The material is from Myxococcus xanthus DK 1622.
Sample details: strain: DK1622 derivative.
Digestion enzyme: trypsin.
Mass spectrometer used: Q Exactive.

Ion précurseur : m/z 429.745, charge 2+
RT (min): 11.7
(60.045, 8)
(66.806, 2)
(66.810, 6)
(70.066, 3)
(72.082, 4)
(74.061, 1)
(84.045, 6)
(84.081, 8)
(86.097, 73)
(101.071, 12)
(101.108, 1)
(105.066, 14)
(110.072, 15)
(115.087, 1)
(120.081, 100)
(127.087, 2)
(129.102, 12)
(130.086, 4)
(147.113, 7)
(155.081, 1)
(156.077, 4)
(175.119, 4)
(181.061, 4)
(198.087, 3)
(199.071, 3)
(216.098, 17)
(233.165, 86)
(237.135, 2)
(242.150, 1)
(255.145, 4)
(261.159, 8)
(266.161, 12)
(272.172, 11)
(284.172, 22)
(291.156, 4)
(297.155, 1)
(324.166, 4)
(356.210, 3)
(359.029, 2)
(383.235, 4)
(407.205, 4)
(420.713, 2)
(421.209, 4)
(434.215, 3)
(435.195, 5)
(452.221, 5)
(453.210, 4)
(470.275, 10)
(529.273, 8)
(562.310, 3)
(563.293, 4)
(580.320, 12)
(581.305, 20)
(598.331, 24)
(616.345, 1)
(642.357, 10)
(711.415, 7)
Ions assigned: {"147.113": "y1", "284.172": "y2", "470.275": "y4", "598.331": "y5", "711.415": "y6", "356.210": "y6++", "261.159": "b2", "129.102": "y1-H2O", "130.086": "y1-NH3", "266.161": "y2-H2O", "580.320": "y5-H2O", "581.305": "y5-NH3", "291.156": "y5-NH3++", "233.165": "a2", "198.087": "int(QS-H2O)", "216.098": "int(QS)", "237.135": "int(VH)", "242.150": "int(IQ)", "324.166": "int(SVH)", "60.045": "immonium S", "72.082": "immonium V", "84.045": "immonium Q-NH3", "84.081": "immonium K-NH3", "86.097": "immonium L/I", "101.071": "immonium Q", "101.108": "immonium K", "110.072": "immonium H", "120.081": "immonium F"}
Likeliest peptide: FIQSVHK
Assignment confidence: high
Elemental formula: C40H63N11O10; Monoisotopic mass: 857.4759 Da; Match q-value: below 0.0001; Taxon: Myxococcus xanthus; Neutral mass: 857.475 Da; Order not fixed by the main ion series: S4-V5